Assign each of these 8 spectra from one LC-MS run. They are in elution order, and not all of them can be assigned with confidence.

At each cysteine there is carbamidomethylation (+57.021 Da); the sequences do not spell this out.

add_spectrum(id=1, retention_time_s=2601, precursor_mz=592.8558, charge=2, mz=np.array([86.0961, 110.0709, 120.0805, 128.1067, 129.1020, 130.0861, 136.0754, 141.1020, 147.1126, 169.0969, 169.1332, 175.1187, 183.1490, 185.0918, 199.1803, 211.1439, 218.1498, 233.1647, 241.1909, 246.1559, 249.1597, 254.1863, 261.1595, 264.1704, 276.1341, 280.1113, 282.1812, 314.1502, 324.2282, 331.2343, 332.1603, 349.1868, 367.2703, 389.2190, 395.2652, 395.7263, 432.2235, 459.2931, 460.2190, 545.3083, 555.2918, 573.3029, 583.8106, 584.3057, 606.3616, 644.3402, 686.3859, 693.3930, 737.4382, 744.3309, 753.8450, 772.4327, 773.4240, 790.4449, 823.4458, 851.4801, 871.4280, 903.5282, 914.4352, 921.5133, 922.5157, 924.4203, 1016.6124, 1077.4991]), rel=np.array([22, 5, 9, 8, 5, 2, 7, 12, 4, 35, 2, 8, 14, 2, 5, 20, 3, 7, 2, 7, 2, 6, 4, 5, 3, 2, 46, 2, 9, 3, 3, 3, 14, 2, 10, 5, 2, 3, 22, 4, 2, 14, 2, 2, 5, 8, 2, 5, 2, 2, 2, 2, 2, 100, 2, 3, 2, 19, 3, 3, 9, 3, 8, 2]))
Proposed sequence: APIIPSFQIAK (99%)
Mods: none
Formula: C57H93N13O14
Neutral mass: 1183.697 Da
Fragment matches: {"86.0961": "Imm-L/I", "120.0805": "Imm-F", "129.1020": "y1-H2O", "130.0861": "y1-NH3", "141.1020": "a2", "147.1126": "y1", "169.0969": "b2", "183.1490": "int PI-CO", "185.0918": "int PS", "211.1439": "int PI", "218.1498": "y2", "254.1863": "a3", "264.1704": "b3-H2O", "276.1341": "int FQ", "282.1812": "b3", "314.1502": "int PSF-H2O", "324.2282": "int PII", "331.2343": "y3", "332.1603": "int PSF", "367.2703": "a4", "389.2190": "int FQI", "395.2652": "b4", "395.7263": "y7++", "459.2931": "y4", "460.2190": "int PSFQ", "573.3029": "int PSFQI", "606.3616": "y5", "644.3402": "int PSFQIA", "693.3930": "y6", "772.4327": "y7-H2O", "773.4240": "y7-NH3", "790.4449": "y7", "903.5282": "y8", "1016.6124": "y9"}

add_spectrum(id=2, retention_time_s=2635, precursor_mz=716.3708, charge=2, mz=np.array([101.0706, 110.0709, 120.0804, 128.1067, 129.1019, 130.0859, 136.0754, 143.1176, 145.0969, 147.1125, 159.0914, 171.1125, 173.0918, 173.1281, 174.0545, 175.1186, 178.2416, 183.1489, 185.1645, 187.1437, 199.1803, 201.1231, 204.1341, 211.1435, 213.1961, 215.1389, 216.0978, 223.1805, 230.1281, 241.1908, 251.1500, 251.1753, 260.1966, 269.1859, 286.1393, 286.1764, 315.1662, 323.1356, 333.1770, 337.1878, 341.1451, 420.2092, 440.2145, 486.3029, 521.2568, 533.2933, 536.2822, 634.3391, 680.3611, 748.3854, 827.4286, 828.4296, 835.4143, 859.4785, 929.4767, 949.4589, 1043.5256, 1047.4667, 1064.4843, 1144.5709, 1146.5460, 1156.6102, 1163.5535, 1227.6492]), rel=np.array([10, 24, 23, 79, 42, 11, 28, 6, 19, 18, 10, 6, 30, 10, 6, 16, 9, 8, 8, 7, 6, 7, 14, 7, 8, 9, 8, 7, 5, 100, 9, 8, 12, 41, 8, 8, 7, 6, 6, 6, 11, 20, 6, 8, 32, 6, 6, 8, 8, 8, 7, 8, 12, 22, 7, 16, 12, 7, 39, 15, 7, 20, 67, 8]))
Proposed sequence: [Acetyl]-LIVDNSNITSEGK (65%)
Neutral mass: 1430.727 Da
Fragment matches: {"128.1067": "a1", "129.1019": "y1-H2O", "130.0859": "y1-NH3", "147.1125": "y1", "187.1437": "int IT-CO", "204.1341": "y2", "215.1389": "int IT", "241.1908": "a2", "251.1753": "b2-H2O", "269.1859": "b2", "315.1662": "y3-H2O", "333.1770": "y3", "420.2092": "y4", "521.2568": "y5", "634.3391": "y6", "748.3854": "y7", "835.4143": "y8", "949.4589": "y9", "1047.4667": "y10-NH3", "1064.4843": "y10", "1163.5535": "y11"}

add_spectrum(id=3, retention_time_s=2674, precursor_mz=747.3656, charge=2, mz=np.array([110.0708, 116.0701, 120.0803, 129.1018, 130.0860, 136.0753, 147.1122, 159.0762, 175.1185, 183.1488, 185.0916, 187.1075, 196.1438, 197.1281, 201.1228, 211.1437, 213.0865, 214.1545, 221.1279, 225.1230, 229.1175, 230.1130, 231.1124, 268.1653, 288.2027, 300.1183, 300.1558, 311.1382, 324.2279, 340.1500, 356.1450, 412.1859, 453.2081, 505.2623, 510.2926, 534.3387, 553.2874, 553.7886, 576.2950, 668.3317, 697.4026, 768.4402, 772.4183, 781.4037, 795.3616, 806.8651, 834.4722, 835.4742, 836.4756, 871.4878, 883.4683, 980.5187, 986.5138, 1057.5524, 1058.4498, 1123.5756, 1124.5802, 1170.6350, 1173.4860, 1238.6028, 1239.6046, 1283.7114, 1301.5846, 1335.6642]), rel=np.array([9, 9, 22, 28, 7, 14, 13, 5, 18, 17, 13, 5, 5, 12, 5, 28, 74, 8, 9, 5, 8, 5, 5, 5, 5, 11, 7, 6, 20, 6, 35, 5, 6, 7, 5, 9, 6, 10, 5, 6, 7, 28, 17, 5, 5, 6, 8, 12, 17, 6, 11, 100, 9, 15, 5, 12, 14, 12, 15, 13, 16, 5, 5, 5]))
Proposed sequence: ASPDE[Methyl]PDAYFLVR (90%)
Mods: methylation on E5
Formula: C68H100N16O22
Neutral mass: 1492.717 Da
Fragment matches: {"120.0803": "Imm-F", "136.0753": "Imm-Y", "159.0762": "b2", "175.1185": "y1", "300.1183": "int SPD", "356.1450": "int PDE[Methyl]", "534.3387": "y4", "553.2874": "y9-H2O++", "668.3317": "y11++", "697.4026": "y5", "768.4402": "y6", "883.4683": "y7", "980.5187": "y8", "1123.5756": "y9", "1124.5802": "y9 iso1", "1238.6028": "y10", "1239.6046": "y10 iso1", "1335.6642": "y11"}

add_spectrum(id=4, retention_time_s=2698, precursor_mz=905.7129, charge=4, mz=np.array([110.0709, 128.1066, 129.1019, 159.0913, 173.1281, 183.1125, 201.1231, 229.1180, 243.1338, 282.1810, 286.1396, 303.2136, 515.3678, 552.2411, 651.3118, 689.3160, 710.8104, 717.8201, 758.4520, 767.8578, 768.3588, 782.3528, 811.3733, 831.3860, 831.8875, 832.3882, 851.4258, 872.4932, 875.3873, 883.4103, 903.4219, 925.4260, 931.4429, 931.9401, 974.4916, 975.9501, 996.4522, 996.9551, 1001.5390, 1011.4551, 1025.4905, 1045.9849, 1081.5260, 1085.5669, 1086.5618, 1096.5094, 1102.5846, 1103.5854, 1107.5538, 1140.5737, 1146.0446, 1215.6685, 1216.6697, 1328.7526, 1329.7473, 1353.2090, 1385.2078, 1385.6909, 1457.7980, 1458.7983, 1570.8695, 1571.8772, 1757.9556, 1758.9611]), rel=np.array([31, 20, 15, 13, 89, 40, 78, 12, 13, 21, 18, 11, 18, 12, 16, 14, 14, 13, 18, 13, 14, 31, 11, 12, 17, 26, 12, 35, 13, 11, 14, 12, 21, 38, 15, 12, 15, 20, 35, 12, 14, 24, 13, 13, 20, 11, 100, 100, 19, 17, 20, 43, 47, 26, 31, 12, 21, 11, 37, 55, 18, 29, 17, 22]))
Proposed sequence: VTVGEVEHPM[Oxidation]TEAHSIQWIELITENNEVLRK via the M+2 peak (70%); or VTVGEVEHPMTEAH[Oxidation]SIQWIELITENNEVLRK via the M+2 peak (5%)
Localization is not certain.
Neutral mass: 3618.822 Da (M+2 peak)
Fragment matches for the leading candidate: {"110.0709": "Imm-H", "129.1019": "y1-H2O", "159.0913": "Imm-W", "173.1281": "a2", "183.1125": "b2-H2O", "201.1231": "b2", "229.1180": "int EV", "243.1338": "int IE", "282.1810": "b3-H2O", "286.1396": "int VGE", "303.2136": "y2", "515.3678": "y4", "758.4520": "y6", "851.4258": "b8", "872.4932": "y7", "931.4429": "b17++", "931.9401": "b17++ iso1", "1001.5390": "y8", "1085.5669": "y9-NH3", "1086.5618": "y9-NH3 iso1", "1102.5846": "y9", "1103.5854": "y9 iso1", "1215.6685": "y10", "1216.6697": "y10 iso1", "1328.7526": "y11", "1329.7473": "y11 iso1", "1457.7980": "y12", "1458.7983": "y12 iso1", "1570.8695": "y13", "1571.8772": "y13 iso1"}

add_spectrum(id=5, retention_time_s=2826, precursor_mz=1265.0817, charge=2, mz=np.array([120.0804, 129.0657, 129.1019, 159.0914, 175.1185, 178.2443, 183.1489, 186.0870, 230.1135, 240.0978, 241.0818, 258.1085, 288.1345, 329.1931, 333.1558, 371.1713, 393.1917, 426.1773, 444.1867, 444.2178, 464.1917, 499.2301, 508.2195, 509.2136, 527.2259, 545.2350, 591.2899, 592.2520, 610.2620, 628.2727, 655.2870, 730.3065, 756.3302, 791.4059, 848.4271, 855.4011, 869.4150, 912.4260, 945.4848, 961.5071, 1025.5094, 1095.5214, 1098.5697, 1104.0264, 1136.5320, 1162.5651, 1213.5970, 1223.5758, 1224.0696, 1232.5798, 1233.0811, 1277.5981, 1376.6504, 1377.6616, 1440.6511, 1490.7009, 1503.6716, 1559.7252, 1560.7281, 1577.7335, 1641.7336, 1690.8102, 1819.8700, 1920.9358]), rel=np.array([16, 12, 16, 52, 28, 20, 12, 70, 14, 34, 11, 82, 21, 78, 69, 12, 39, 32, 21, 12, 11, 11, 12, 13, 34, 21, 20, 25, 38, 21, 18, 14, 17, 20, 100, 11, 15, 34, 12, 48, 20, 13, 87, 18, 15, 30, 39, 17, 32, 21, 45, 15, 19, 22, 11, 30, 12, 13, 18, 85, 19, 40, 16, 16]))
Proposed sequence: EQWTTQISNYDHLGSIFDAM[Oxidation]R via the M+1 peak (99%)
Mods: oxidation on M20
Formula: C110H162N30O37S
Neutral mass: 2528.149 Da (M+1 peak)
Fragment matches: {"120.0804": "Imm-F", "159.0914": "Imm-W", "175.1185": "y1", "230.1135": "a2", "240.0978": "b2-H2O", "241.0818": "b2-NH3", "258.1085": "b2", "329.1931": "y3-CH4SO", "393.1917": "y3", "426.1773": "b3-H2O", "444.1867": "b3", "444.2178": "y4-CH4SO", "508.2195": "y4", "527.2259": "b4-H2O", "545.2350": "b4", "591.2899": "y5-CH4SO", "628.2727": "b5-H2O", "655.2870": "y5", "756.3302": "b6-H2O", "791.4059": "y7-CH4SO", "848.4271": "y8-CH4SO", "855.4011": "y7", "869.4150": "b7-H2O", "912.4260": "y8", "961.5071": "y9-CH4SO", "1025.5094": "y9", "1098.5697": "y10-CH4SO", "1162.5651": "y10", "1213.5970": "y11-CH4SO", "1232.5798": "precursor-CH4SO++", "1233.0811": "precursor-CH4SO++ iso1", "1277.5981": "y11", "1440.6511": "y12", "1490.7009": "y13-CH4SO", "1577.7335": "y14-CH4SO", "1641.7336": "y14", "1690.8102": "y15-CH4SO"}

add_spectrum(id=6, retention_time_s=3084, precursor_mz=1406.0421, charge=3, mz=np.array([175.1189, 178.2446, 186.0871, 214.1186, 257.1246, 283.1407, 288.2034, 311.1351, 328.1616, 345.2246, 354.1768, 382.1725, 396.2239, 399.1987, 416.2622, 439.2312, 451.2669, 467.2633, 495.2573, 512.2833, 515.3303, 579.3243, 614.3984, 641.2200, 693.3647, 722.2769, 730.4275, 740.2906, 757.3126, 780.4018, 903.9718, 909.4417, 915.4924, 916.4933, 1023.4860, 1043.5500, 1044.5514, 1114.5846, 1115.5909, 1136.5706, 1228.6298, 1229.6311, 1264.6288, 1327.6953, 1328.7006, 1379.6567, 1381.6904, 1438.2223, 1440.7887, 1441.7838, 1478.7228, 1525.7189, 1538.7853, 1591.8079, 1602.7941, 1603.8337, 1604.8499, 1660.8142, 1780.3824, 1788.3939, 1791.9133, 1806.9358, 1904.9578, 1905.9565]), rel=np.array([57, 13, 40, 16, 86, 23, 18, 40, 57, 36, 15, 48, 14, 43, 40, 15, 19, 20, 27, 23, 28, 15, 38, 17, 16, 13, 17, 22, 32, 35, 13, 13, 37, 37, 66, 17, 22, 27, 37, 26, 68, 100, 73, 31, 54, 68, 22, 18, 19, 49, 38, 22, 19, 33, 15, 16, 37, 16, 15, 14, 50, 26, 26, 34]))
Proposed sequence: ANAAALQGSLDQSLNNANSNNINISKLVDQINESNQYIR via the M+1 peak (85%)
Mods: none
Formula: C175H288N56O65
Neutral mass: 4215.104 Da (M+1 peak)
Fragment matches: {"175.1189": "y1", "186.0871": "b2", "214.1186": "int AAA", "257.1246": "b3", "288.2034": "y2", "311.1351": "b4-NH3", "328.1616": "b4", "382.1725": "b5-NH3", "399.1987": "b5", "451.2669": "y3", "495.2573": "b6-NH3", "512.2833": "b6", "579.3243": "y4", "693.3647": "y5", "780.4018": "y6", "903.9718": "y15++", "909.4417": "y7", "1023.4860": "y8", "1136.5706": "y9", "1264.6288": "y10", "1379.6567": "y11", "1438.2223": "y25++", "1478.7228": "y12", "1591.8079": "y13", "1788.3939": "y32++", "1806.9358": "y15"}

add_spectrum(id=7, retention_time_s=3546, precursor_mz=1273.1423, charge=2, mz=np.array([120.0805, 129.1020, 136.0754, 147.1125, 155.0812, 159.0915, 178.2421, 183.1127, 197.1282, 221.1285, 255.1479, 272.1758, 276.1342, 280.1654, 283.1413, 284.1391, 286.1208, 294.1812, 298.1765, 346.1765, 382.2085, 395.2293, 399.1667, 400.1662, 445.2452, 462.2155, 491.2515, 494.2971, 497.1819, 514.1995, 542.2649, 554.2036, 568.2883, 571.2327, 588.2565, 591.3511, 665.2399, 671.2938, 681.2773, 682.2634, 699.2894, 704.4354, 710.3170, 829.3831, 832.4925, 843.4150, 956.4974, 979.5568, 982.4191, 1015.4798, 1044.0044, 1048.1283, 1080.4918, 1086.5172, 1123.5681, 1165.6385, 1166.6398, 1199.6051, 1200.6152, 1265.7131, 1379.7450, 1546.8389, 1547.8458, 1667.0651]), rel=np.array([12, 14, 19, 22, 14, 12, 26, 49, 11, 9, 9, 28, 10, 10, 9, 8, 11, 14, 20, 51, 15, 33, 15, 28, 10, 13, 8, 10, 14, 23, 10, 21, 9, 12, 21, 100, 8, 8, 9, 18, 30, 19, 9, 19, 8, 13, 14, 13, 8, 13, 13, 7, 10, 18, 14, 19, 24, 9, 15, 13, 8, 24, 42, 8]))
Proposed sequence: WIPGMNN[Deamidated]GQPANVWFQLPVTFK (55%); or WIPGMNNGQPAN[Deamidated]VWFQLPVTFK (20%); or WIPGMN[Deamidated]NGQPANVWFQLPVTFK (15%)
Localization is not certain.
Neutral mass: 2544.270 Da
Fragment matches for the leading candidate: {"120.0805": "Imm-F", "129.1020": "y1-H2O", "147.1125": "y1", "159.0915": "Imm-W", "272.1758": "a2", "280.1654": "int PVT-H2O", "283.1413": "int GQP", "286.1208": "int PGM", "294.1812": "y2", "298.1765": "int PVT", "382.2085": "int PANV", "395.2293": "y3", "400.1662": "int PGMN", "445.2452": "int PVTF", "462.2155": "int WFQ", "494.2971": "y4", "568.2883": "int PANVW", "591.3511": "y5", "704.4354": "y6", "832.4925": "y7", "979.5568": "y8", "1123.5681": "y20++", "1165.6385": "y9", "1166.6398": "y9 iso1", "1546.8389": "y13", "1547.8458": "y13 iso1"}

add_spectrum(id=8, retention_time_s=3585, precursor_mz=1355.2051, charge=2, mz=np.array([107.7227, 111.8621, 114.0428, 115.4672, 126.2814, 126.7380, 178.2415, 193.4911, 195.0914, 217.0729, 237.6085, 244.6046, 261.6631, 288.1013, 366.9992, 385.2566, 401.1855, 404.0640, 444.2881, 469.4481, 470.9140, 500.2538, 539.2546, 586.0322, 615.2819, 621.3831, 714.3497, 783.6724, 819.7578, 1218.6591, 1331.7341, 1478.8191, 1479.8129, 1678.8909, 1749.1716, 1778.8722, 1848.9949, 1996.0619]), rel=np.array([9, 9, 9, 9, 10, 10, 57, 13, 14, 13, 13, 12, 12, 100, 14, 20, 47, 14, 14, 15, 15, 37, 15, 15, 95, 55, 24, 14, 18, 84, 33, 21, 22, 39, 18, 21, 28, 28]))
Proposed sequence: [Acetyl]-GGMIVDVFGIEAFLPGSQIDVHPIR (90%)
Mods: acetylation on the N-terminus
Formula: C124H193N31O35S
Neutral mass: 2708.396 Da
Fragment matches: {"288.1013": "b3", "385.2566": "y3", "401.1855": "b4", "500.2538": "b5", "615.2819": "b6", "621.3831": "y5", "714.3497": "b7", "1218.6591": "y11", "1331.7341": "y12", "1478.8191": "y13", "1479.8129": "y13 iso1", "1678.8909": "y15", "1848.9949": "y17", "1996.0619": "y18"}

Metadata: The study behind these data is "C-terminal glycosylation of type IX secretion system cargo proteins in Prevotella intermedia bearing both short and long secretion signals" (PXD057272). The analysed material came from Prevotella intermedia ATCC 25611 = DSM 20706. Sample conditions: strain: ATCC 25611; medium: brain-heart infusion and tryptic soy broth with hemin, vitamin K and cysteine; time: 24 h growth. Proteins were subjected to digestion with trypsin. The experiment used Orbitrap Fusion Lumos as its mass spectrometer.